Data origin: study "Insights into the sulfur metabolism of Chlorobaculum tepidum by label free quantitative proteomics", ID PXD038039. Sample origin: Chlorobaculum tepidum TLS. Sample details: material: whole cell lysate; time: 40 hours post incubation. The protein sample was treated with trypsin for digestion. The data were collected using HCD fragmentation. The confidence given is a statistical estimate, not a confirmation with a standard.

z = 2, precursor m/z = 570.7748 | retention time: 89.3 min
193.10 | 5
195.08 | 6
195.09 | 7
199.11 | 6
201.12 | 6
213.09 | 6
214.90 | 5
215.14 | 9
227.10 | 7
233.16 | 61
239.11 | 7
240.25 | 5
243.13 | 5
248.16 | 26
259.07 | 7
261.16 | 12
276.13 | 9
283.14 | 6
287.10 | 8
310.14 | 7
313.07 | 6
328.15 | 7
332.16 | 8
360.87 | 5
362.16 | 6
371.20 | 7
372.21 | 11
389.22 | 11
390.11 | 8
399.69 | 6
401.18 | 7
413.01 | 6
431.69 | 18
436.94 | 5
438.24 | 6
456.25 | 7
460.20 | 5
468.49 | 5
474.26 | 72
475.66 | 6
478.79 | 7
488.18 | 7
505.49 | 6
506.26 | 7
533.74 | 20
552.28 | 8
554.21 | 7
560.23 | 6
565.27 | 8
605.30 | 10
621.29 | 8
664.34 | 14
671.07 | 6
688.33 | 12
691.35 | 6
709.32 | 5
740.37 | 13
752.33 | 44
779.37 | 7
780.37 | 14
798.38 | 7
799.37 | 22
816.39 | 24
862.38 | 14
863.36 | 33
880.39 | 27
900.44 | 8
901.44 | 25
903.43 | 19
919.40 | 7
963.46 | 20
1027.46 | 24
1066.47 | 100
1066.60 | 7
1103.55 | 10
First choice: IFQMM[Oxidation]PETK
How sure: 65%
Other possibilities: IFQM[Oxidation]MPETK, 30%
Too few site-determining ions to place the modification firmly.
Protein: Outer membrane protein OmpH (ompH, Q8KFR8)
Neutral mass: 1139.535 Da
Peak assignments, taking the likeliest candidate: 233.16 (a2), 248.16 (y2), 261.16 (b2), 310.14 (int(PET-H2O)), 328.15 (int(PET)), 371.20 (b3-H2O), 389.22 (b3), 431.69 (y7-H2O++), 456.25 (y4-H2O), 474.26 (y4), 554.21 (int(FQMM[Oxidation])), 621.29 (y5), 688.33 (y6-CH4SO), 752.33 (y6), 816.39 (y7-CH4SO), 862.38 (y7-H2O), 863.36 (y7-NH3), 880.39 (y7), 963.46 (y8-CH4SO), 1027.46 (y8)